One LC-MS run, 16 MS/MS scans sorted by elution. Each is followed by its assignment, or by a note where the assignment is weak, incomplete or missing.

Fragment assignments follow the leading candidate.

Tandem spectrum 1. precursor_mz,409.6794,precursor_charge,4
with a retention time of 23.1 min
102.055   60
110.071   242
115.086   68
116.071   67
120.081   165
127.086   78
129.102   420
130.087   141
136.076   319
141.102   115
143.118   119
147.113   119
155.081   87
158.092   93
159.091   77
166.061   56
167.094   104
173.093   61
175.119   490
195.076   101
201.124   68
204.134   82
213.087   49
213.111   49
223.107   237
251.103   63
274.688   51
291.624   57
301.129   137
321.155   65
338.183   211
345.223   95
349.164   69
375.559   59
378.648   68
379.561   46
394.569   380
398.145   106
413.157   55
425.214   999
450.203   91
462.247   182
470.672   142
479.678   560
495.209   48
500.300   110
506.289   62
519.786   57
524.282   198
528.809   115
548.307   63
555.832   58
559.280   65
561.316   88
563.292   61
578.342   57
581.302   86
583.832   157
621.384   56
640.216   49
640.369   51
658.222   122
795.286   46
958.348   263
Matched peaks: -
Peptide matches: no reliable match
Neutral mass: 1634.688 Da

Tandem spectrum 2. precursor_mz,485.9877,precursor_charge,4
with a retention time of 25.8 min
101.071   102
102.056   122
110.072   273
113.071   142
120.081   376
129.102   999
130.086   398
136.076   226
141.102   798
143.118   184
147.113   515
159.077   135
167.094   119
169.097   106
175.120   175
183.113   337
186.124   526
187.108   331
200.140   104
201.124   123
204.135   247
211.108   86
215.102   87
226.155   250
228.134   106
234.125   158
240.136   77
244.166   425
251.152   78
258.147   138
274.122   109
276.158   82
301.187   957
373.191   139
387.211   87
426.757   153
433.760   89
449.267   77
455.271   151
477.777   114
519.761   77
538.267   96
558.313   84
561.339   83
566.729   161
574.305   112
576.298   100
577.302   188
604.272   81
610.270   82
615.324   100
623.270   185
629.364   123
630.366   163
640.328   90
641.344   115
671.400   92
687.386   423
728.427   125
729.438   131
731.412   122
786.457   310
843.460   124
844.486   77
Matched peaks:
y1 +K	147.11
b2 +LN	228.13
y1-H2O	129.10
y1-NH3	130.09
b2-NH3	211.11
a2	200.14
E immonium	102.06
H immonium	110.07
F immonium	120.08
Y immonium	136.08
Peptide matches: {"LNFSHGTHEYH[+57.0215]AETIK": "10%", "LNFSHGTH[+57.0215]EYHAETIK": "5%", "LNFSH[+57.0215]GTHEYHAETIK": "5%", "LNFSHGTHEYHAE[+57.0215]TIK": "5%"}
The peaks do not settle the modification site.
Neutral mass: 1939.922 Da

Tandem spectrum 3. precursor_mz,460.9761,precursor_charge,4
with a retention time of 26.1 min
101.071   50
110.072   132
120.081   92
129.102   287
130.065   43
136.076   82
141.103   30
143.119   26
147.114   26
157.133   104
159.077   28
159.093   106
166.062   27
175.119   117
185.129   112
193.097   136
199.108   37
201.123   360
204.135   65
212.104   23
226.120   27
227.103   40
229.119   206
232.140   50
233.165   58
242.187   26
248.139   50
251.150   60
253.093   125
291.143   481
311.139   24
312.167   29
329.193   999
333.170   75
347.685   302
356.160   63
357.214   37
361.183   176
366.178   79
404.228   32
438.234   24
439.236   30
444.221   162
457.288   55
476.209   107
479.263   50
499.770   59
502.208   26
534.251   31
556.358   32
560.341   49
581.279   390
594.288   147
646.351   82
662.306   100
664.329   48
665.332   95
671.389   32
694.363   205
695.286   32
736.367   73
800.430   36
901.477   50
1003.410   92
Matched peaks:
y1 +R	175.12
y2 +E[+57.0215]	361.18
y3 +D	476.21
y7	1003.41
y7²⁺	502.21
b2 +IK	242.19
b3 +D	357.21
W immonium	159.09
Peptide matches: {"IKDPNAAKPEDWDE[+57.0215]R": "40%"}
Neutral mass: 1839.875 Da

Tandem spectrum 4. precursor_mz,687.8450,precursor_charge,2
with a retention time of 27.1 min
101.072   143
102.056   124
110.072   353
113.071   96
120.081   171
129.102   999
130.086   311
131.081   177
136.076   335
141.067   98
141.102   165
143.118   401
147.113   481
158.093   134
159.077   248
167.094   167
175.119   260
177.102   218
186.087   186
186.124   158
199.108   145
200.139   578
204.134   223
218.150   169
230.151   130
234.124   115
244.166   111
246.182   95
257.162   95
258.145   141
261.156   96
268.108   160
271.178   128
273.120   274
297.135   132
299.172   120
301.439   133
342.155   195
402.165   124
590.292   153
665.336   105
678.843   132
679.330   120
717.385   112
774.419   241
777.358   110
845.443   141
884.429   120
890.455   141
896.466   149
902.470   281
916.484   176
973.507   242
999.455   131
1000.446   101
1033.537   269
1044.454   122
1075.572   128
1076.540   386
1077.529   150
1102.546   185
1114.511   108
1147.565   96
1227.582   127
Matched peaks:
y1 +K	147.11
y2 +A	218.15
y8	896.47
y9 +H	1033.54
b2 +FH[+57.0215]	342.16
b8	1044.45
y1-H2O	129.10
y1-NH3	130.09
y2-H2O	200.14
parent-H2O²⁺	678.84
parent-NH3²⁺	679.33
E immonium	102.06
H immonium	110.07
F immonium	120.08
Peptide matches: {"FH[+57.0215]HTFSTEIAK": "45%", "[+57.0215]-FHHTFSTEIAK": "30%"}
The peaks do not settle the modification site.
Neutral mass: 1373.675 Da

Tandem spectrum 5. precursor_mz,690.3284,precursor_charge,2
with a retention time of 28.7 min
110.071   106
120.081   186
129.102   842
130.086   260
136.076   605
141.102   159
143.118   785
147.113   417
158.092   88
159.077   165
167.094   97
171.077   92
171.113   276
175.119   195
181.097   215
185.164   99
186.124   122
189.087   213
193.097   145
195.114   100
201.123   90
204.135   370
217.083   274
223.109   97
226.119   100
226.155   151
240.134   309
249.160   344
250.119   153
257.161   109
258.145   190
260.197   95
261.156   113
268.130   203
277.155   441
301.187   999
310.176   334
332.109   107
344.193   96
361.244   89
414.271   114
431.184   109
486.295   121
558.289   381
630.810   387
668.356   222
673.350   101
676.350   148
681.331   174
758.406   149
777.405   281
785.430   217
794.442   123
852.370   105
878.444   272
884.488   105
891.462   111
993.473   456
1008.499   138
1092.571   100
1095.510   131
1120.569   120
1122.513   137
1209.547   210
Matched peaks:
y1 +K	147.11
y2 +L	260.20
y3 +T	361.24
y5 +EE[+57.0215]	676.35
y6 +T	777.41
y7 +T	878.44
y8 +D	993.47
y9 +E	1122.51
y10 +S	1209.55
b2 +GL	171.11
b3 +S	258.15
y1-H2O	129.10
y1-NH3	130.09
b3-H2O	240.13
a2	143.12
parent-H2O²⁺	681.33
SED internal	332.11
Peptide matches: {"GLSEDTTEE[+57.0215]TLK": "35%", "GLSEDTTE[+57.0215]ETLK": "35%"}
The peaks do not settle the modification site.
Neutral mass: 1378.642 Da

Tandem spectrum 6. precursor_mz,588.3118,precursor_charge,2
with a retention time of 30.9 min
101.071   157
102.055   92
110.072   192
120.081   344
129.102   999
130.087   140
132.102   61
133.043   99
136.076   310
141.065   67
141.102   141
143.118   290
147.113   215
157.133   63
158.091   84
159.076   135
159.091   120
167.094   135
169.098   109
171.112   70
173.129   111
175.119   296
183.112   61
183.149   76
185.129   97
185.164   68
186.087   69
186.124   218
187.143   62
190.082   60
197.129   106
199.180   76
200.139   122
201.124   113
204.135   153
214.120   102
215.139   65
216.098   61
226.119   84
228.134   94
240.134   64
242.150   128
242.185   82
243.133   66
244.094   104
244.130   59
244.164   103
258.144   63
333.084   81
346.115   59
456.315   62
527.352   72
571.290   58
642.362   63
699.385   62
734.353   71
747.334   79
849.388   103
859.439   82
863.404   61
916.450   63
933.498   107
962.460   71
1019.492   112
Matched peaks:
y1 +I	132.10
b2 +KI	242.19
b4 +TI	456.32
b5 +A	527.35
b8 +D[+57.0215]C[+57.0215]G	916.45
y2-H2O	242.15
y2-NH3	243.13
Q immonium	101.07
C(cam) immonium	133.04
Peptide matches: {"KITIAD[+57.0215]C[+57.0215]GQI": "40%"}
Neutral mass: 1174.609 Da

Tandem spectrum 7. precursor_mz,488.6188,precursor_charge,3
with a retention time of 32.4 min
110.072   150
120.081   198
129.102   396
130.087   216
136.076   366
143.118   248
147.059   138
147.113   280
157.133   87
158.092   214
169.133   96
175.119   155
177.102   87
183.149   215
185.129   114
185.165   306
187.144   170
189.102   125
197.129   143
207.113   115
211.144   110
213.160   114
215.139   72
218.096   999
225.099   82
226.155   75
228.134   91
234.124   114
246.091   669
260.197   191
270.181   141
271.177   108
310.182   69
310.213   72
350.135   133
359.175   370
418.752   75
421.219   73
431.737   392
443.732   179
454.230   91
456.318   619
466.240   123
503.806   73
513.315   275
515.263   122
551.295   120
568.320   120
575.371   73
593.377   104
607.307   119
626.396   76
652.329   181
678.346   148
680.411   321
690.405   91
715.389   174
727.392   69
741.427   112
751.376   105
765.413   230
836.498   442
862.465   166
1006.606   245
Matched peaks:
y1 +K	147.11
y2 +L	260.20
y4 +PV	456.32
y5 +H	593.38
y6 +S	680.41
y8 +GV	836.50
y8²⁺	418.75
y10 +GL	1006.61
y10²⁺	503.81
b2 +[+43.0058]-MA	246.09
b3 +L	359.18
b5 +VG	515.26
y1-H2O	129.10
y1-NH3	130.09
a1	147.06
a2	218.10
AL-CO internal	157.13
PV-CO internal	169.13
AL internal	185.13
LV-CO internal	185.17
PV internal	197.13
LV internal	213.16
SH internal	225.10
GLG internal	228.13
LVG internal	270.18
PVL internal	310.21
VSHP internal	421.22
H immonium	110.07
Peptide matches: {"[+43.0058]-MALVGLGVSHPVLK": "85%"}
Elemental formula: C66H114N18O17S | Neutral mass: 1462.835 Da

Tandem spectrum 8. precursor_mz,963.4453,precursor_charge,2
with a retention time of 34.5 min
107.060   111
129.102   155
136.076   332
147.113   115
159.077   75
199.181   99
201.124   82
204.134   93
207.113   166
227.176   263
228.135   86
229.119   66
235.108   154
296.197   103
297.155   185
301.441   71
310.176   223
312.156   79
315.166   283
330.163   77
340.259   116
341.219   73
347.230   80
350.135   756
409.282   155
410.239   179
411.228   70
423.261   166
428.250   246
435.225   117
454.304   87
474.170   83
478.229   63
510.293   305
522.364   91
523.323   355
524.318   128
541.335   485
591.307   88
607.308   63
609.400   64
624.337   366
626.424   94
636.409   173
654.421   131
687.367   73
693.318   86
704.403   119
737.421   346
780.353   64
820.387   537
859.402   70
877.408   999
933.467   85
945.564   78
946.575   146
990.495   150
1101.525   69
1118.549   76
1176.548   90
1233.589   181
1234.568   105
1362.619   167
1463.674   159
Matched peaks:
y1 +K	147.11
y3 +SL	347.23
y6 +SC[+57.0215]E[+57.0215]	780.35
y7 +P	877.41
y8 +L	990.50
y9 +Q	1118.55
y10 +D	1233.59
y11 +E	1362.62
y12 +T	1463.67
b2 +YA	235.11
b3 +D	350.14
b6 +LTE	693.32
y1-H2O	129.10
y7-H2O	859.40
y9-NH3	1101.53
a2	207.11
DLT-H2O internal	312.16
DLT internal	330.16
Y immonium	136.08
Peptide matches: {"YADLTEDQLPSC[+57.0215]E[+57.0215]SLK": "75%"}
Neutral mass: 1924.876 Da

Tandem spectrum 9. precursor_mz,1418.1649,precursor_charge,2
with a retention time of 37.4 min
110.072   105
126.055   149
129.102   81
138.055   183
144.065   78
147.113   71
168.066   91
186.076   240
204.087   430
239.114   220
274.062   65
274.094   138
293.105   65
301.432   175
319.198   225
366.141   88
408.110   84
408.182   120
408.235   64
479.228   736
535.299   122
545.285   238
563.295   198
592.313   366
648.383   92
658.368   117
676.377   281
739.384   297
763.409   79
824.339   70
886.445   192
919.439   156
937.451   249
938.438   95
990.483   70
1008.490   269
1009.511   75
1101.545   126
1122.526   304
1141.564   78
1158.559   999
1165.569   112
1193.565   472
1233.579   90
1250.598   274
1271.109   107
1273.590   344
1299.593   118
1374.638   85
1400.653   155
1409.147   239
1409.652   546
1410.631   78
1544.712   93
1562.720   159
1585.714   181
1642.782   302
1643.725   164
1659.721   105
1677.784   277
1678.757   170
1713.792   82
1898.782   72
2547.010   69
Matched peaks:
y1 +K	147.11
y3 +TA	319.20
y4 +C[+57.0215]	479.23
y5 +I	592.31
y6 +F	739.38
y7 +F	886.45
y9 +SQ	1101.55
y10 +G	1158.56
y22²⁺	1193.57
b2 +HT	239.11
b6	563.30
b7 +L	676.38
b9 +S[+27.9949]M[+15.9949]	938.44
b17	1677.78
b22²⁺	1122.53
y1-H2O	129.10
b6-H2O	545.29
b7-H2O	658.37
b13-H2O	1233.58
a6	535.30
a7	648.38
parent-H2O²⁺	1409.15
parent-NH3²⁺	1409.65
H immonium	110.07
Peptide matches: {"HTGPGILS[+27.9949]M[+15.9949]ANAGPNTNGSQFFIC[+57.0215]TAK": "65%", "HTGPGILSM[+15.9949]ANAGPNT[+27.9949]NGSQFFIC[+57.0215]TAK": "15%"}
The peaks do not settle the modification site.
Neutral mass: 2834.315 Da

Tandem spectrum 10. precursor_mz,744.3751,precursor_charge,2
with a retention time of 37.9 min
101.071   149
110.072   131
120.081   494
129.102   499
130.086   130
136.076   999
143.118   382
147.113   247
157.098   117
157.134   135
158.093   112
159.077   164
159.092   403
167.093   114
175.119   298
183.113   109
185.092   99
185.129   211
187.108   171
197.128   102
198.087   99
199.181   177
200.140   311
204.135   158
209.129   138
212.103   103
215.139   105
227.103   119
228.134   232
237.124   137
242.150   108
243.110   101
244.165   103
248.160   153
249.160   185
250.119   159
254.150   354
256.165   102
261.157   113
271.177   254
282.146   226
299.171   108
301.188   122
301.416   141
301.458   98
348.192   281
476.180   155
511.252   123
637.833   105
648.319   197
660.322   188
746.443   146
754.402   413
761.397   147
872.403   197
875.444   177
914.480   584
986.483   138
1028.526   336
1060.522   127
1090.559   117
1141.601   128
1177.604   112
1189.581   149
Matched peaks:
y1 +K	147.11
y2 +T	248.16
y6	648.32
y7 +L	761.40
y8 +N	875.44
y10 +WQ	1189.58
b2 +[+57.0215]-QI	299.17
y1-H2O	129.10
y1-NH3	130.09
y9-NH3	986.48
b2-NH3	282.15
a1	158.09
a2	271.18
Q immonium	101.07
W immonium	159.09
Peptide matches: {"[+57.0215]-QIWQNLGLDDTK": "70%"}
Neutral mass: 1486.736 Da

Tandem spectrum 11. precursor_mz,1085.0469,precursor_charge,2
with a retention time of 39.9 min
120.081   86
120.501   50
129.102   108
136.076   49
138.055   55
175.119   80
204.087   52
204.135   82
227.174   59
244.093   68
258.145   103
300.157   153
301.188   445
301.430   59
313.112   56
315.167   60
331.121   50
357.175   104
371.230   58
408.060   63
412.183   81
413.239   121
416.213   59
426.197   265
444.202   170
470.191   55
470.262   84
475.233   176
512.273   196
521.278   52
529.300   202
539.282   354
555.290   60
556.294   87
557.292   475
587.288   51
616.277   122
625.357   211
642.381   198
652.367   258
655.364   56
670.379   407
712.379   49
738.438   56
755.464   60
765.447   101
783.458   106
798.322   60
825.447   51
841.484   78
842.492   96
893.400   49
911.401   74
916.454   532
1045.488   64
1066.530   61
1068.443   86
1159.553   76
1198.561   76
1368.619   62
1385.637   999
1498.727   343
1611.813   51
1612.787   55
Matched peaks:
y2 +GK	204.14
y3 +P	301.19
y15	1612.79
b3 +SGL	258.15
b4 +G	315.17
b6 +EL	557.29
b7 +I	670.38
b8 +L	783.46
y1-H2O	129.10
y13-H2O	1368.62
b5-H2O	426.20
b6-H2O	539.28
b7-H2O	652.37
b8-H2O	765.45
a6	529.30
a7	642.38
a8	755.46
LGE internal	300.16
GLGE internal	357.18
LGEL internal	413.24
PENE internal	470.19
Peptide matches: {"SGLGELILPENEPGSS[+27.9949]IM[+15.9949]PGK": "20%", "SGLGELILPENEPGS[+27.9949]SIM[+15.9949]PGK": "15%"}
The peaks do not settle the modification site.
Neutral mass: 2168.079 Da

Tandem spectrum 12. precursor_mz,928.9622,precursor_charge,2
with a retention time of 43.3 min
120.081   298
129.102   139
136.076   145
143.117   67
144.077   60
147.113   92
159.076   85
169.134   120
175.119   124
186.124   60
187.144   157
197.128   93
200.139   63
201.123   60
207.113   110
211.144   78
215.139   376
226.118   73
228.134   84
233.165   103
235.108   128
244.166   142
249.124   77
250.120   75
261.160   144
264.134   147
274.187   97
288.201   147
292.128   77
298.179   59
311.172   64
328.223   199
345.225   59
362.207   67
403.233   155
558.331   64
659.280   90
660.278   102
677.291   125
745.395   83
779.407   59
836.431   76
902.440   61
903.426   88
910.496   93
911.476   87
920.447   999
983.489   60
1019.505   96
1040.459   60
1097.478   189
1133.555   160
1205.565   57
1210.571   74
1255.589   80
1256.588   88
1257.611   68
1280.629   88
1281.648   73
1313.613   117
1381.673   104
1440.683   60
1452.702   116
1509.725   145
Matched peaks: -
Peptide matches: not identified
Neutral mass: 1855.910 Da

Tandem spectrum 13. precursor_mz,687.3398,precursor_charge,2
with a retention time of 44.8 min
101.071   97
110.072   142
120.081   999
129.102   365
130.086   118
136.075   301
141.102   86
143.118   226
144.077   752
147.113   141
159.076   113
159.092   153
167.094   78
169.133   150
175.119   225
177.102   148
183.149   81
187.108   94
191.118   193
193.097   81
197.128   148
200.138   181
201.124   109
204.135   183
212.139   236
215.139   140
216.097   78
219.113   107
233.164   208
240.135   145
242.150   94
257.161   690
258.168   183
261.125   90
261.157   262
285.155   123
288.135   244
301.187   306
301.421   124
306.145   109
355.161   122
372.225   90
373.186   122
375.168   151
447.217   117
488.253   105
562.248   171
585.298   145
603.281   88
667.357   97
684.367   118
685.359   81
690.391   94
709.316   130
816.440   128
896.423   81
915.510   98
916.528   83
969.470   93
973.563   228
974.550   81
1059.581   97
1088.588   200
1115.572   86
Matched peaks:
y1 +K	147.11
y2 +N	261.16
y4 +AD	447.22
y5 +N[+0.9840]	562.25
y6 +F	709.32
y6²⁺	355.16
y8 +FL	969.47
b2 +AF	219.11
b3 +S	306.15
y1-H2O	129.10
y1-NH3	130.09
b3-H2O	288.14
a2	191.12
F immonium	120.08
Peptide matches: {"AFSVFLFN[+0.9840]ADNK": "98%"}
Elemental formula: C65H92N14O19 | Neutral mass: 1372.665 Da

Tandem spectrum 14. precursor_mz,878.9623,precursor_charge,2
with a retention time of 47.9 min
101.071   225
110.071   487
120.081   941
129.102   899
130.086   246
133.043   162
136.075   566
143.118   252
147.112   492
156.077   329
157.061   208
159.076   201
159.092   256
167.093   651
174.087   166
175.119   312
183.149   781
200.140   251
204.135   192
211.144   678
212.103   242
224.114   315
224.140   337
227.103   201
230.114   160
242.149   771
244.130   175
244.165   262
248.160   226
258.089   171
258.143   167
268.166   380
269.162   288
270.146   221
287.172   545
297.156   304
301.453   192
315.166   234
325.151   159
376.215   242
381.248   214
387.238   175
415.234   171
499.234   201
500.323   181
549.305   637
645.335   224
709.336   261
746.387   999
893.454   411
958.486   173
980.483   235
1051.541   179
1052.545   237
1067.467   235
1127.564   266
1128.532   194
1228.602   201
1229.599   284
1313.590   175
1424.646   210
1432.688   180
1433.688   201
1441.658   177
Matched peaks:
y1 +K	147.11
y2 +T	248.16
y3 +Q	376.22
y6 +PC[+57.0215]I	746.39
y7 +F	893.45
y8 +S	980.48
y10 +TF	1228.60
y12 +GF	1432.69
b2 +LP	211.14
b4 +LG	381.25
y1-H2O	129.10
y1-NH3	130.09
a2	183.15
PLG internal	268.17
PLGF internal	415.23
PC[+57.0215]IQ internal	499.23
Q immonium	101.07
F immonium	120.08
C(cam) immonium	133.04
y10+i	1229.60
y12+i	1433.69
Peptide matches: {"LPLGFTFSFPC[+57.0215]IQTK isolated at M+1": "99%"}
Elemental formula: C84H126N18O21S | Neutral mass: 1755.910 Da (M+1 peak)

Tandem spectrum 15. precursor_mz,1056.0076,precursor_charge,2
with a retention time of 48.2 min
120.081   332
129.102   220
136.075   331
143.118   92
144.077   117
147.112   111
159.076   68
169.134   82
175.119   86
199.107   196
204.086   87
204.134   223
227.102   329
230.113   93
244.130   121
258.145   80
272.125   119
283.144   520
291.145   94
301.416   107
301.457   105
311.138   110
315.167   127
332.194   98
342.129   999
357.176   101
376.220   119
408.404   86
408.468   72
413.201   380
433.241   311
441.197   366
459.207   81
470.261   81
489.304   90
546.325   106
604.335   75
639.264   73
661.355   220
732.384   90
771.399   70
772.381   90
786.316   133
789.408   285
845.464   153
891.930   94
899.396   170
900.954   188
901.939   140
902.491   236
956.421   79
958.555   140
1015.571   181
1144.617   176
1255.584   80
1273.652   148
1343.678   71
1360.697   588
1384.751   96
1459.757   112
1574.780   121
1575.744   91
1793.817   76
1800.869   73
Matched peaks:
y1 +K	147.11
y3 +TQ	376.22
y4 +I	489.30
y5 +D[+57.0215]	661.36
y6 +Q	789.41
y7 +I	902.49
y8 +L	1015.57
y9 +E	1144.62
y10 +E	1273.65
y11 +S	1360.70
y12 +V	1459.76
y13 +D	1574.78
y15 +PE	1800.87
y15²⁺	900.95
b2 +FY	311.14
y1-H2O	129.10
y2-NH3	258.15
y6-H2O	771.40
y6-NH3	772.38
y11-NH3	1343.68
y15-H2O²⁺	891.93
a2	283.14
PE-CO internal	199.11
PE internal	227.10
TQ internal	230.11
PED internal	342.13
PEDV internal	441.20
SEEL internal	459.21
F immonium	120.08
Y immonium	136.08
Peptide matches: {"FYPEDVSEELIQD[+57.0215]ITQK": "20%", "FYPEDVSEELIQDITQK[+57.0215]": "15%"}
The peaks do not settle the modification site.
Neutral mass: 2110.001 Da

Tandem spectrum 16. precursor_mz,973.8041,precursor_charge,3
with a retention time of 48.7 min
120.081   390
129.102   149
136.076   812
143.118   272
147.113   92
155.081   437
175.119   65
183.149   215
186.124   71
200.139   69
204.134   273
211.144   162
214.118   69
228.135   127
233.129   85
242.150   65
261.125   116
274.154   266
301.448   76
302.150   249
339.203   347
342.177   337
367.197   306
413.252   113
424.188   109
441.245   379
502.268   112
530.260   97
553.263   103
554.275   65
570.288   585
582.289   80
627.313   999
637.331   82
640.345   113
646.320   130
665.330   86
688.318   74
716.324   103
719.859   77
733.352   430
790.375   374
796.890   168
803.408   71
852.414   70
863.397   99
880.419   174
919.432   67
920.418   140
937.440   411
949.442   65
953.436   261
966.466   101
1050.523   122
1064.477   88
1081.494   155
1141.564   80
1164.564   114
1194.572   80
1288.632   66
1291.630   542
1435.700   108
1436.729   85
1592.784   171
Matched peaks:
y1 +K	147.11
y2 +G	204.13
y3 +Y	367.20
y4 +Y	530.26
y5 +P	627.31
y6 +Y	790.38
y7 +Y	953.44
y8 +Q	1081.49
y9 +L	1194.57
y10 +P	1291.63
y10²⁺	646.32
y11²⁺ +F	719.86
y13 +PG	1592.78
y13²⁺	796.89
b2 +[+57.0215]-IG	228.14
b3 +N	342.18
b4 +V	441.25
b5 +E	570.29
b6 +Y	733.35
b7 +F	880.42
b8 +G	937.44
b9 +L	1050.52
b11 +GG	1164.56
y1-H2O	129.10
y2-H2O	186.12
y8-NH3	1064.48
b5-NH3	553.26
b6-NH3	716.32
b7-NH3	863.40
b8-H2O	919.43
b8-NH3	920.42
a1	143.12
a2	200.14
a4	413.25
PG internal	155.08
PL-CO internal	183.15
PL internal	211.14
NV internal	214.12
YP-CO internal	233.13
LQ internal	242.15
YP internal	261.13
PGF internal	302.15
PLQ internal	339.20
YYP internal	424.19
PLQY internal	502.27
PGFPLQ internal	640.35
PLQYY internal	665.33
F immonium	120.08
Y immonium	136.08
Peptide matches: {"[+57.0215]-IGNVEYFGLGGYPGFPLQYYPYYGK": "70%"}
Neutral mass: 2918.390 Da

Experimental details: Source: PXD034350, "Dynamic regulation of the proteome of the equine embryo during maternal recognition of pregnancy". Sample species: Equus caballus. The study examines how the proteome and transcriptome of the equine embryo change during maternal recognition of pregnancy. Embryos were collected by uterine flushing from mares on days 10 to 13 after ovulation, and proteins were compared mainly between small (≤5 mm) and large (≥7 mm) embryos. Recorded for this sample: material: embryo (conceptus). For digestion, trypsin was used. Spectra from Q Exactive HF, fragmentation method HCD.